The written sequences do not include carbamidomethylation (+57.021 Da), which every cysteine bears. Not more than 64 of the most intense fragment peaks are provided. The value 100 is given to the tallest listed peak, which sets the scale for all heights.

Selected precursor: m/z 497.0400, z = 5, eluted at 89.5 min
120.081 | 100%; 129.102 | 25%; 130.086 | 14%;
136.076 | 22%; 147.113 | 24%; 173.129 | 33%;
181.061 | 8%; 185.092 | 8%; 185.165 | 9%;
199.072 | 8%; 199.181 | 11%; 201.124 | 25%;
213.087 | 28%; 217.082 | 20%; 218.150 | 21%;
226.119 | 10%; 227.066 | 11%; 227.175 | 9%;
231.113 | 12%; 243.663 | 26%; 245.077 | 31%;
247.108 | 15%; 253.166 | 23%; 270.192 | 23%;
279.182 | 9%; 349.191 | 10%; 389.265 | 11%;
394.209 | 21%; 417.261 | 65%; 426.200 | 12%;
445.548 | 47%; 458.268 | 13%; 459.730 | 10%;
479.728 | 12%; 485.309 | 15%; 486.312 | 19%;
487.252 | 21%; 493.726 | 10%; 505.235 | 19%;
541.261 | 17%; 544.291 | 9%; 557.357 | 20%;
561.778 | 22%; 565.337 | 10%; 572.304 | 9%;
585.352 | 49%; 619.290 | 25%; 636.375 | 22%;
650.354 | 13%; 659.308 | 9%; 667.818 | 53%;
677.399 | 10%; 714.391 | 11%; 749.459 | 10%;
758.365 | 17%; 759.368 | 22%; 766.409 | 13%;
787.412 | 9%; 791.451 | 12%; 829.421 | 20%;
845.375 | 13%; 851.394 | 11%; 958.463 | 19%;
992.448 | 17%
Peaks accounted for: 147.113 (y1), 218.150 (y2), 349.191 (y3), 851.394 (y7), 426.200 (y7 2+), 505.235 (y9 2+), 561.778 (y10 2+), 619.290 (y11 2+), 667.818 (y12 2+), 445.548 (y12 3+), 129.102 (y1-H2O), 130.086 (y1-NH3), 201.124 (y2-NH3), 659.308 (y12-NH3 2+), 120.081 (imm(F))
Candidates:
1) [+42.0106]-LRFPAEDEFPDLSAHNNHMAK | 0.90
Molecular formula: C109H161N31O34S
Protein's organism: Homo sapiens
Precursor neutral mass: 2480.164 Da
Order taken from the database: L1-F9, S13-A14, H15-H18

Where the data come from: Sample: Homo sapiens. Method-development study that tests isoelectric focusing of peptides on immobilized pH gradient (IPG) strips as a first fractionation dimension for deep shotgun proteomics of HEK293 cells. Different strip types, strip cutting schemes (e.g. 6 versus 24 pieces), peptide loads (25 µg, 250 µg, 1 mg) and elution steps were compared, with unfractionated digests as reference. Experimental condition: run type: fraction series; strain: HEK293; material: cells; dose: 250 µg peptide; fraction: 04. The digesting enzyme was trypsin. Precursors were fragmented using HCD.